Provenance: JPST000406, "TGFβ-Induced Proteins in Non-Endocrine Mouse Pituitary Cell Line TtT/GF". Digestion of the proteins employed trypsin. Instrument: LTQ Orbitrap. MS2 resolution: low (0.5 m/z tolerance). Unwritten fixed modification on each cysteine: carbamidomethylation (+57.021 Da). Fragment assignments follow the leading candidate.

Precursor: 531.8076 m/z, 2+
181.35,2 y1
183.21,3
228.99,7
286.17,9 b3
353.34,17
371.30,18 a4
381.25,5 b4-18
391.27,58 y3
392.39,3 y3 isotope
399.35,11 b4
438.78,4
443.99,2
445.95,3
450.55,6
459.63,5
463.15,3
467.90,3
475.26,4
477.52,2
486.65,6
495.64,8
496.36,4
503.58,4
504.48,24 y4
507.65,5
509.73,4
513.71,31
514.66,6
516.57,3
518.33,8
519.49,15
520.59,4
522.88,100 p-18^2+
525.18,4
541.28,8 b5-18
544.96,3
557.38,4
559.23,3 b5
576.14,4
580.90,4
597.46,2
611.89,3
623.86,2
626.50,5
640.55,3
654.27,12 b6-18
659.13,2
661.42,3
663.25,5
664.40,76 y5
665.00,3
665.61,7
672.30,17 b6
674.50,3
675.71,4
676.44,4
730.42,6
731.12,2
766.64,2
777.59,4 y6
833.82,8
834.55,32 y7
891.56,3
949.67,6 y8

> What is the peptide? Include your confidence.
- LDGLCIPLR(+6.02), 0.99

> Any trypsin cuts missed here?
No.